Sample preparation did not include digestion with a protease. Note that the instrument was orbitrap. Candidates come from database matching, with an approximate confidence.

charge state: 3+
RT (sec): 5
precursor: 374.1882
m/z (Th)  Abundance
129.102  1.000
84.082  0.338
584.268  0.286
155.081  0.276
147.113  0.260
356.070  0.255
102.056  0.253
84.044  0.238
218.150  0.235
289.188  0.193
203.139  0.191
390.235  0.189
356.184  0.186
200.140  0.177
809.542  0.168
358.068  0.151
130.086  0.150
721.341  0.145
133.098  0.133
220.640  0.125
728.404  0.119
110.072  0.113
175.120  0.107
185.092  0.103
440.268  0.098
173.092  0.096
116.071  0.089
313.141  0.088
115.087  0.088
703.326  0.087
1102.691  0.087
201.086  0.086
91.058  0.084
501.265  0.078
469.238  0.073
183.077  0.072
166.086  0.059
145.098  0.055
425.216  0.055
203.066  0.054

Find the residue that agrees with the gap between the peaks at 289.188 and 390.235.
Spacing 101.047 -> threonine (T), residue mass 101.048.

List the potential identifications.
EAAKSDETAAK
Confidence: high

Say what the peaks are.
Imm-E-H2O (84.044), Imm-K-NH3 (84.082), a1 (102.056), y1-H2O (129.102), y1-NH3 (130.086), y3 2+ (145.098), y1 (147.113), a2 (173.092), b2-H2O (183.077), y2-H2O (200.140), b2 (201.086), y2 (218.150), y3 (289.188), y4 (390.235), y8 2+ (425.216), b5-H2O (469.238), y5-H2O (501.265), b6-H2O (584.268), y7-H2O (703.326), y7 (721.341)

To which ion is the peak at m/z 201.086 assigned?
m/z: 201.086 | Ion: b2 | Description: the first 2 residues (EA), charge 1+

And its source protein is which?
Heat shock protein beta-1 (HSPB1, P04792), residues 195 to 205.

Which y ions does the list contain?
y1, y2, y3, y4, y7 and y8.